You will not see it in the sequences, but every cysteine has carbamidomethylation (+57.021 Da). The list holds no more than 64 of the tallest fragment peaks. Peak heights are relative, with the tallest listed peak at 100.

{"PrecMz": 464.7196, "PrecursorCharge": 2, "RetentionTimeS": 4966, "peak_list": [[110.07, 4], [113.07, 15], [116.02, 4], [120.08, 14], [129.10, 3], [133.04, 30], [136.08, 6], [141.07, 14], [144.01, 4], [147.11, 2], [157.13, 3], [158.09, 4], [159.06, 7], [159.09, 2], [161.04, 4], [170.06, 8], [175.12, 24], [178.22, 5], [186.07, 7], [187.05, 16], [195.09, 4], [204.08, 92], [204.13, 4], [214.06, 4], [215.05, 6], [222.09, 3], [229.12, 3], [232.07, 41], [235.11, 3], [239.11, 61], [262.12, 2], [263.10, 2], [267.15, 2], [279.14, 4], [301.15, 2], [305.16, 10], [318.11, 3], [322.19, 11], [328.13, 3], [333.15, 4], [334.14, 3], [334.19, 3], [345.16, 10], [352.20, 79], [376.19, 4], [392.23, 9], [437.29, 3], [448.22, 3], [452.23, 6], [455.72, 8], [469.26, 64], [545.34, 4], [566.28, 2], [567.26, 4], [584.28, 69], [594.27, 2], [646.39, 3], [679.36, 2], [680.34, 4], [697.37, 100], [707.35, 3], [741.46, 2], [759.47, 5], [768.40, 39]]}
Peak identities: imm. F 120.08, a(1) 133.04, y(1)-NH3 158.09, y(1) 175.12, a(2) 204.08, b(2)-H2O 214.06, int LD 229.12, b(2) 232.07, int DF-CO 235.11, int DF 263.10, y(2)-NH3 305.16, y(2) 322.19, b(3) 345.16, int LDF 376.19, y(3)-NH3 452.23, precursor-H2O²⁺ 455.72, y(3) 469.26, y(4)-H2O 566.28, y(4)-NH3 567.26, y(4) 584.28, y(5)-H2O 679.36, y(5)-NH3 680.34, y(5) 697.37, y(6) 768.40
First choice: CALDFFR [almost certain]
Mods: only the fixed ones
Chemical formula: C42H61N11O11S
Matched intensity: 63%
Bonds covered: 6 of 6
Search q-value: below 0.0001
Protein match: NADH dehydrogenase [ubiquinone] 1 alpha subcomplex subunit 8 (NDUFA8, P51970)
Position in protein: 66-72
Species: Homo sapiens
Measured neutral mass: 927.425 Da
Order not shown by the fragments: none

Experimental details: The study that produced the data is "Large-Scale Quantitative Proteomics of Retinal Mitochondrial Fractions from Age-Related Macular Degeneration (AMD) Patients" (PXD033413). Sample source (organism): Homo sapiens. Recorded for this sample: material: retinal pigment epithelium, organelle-enriched fraction; clinical group: no AMD (Minnesota Grading System stage 1). Digestion protease: trypsin. The spectra were recorded on Orbitrap Fusion Lumos.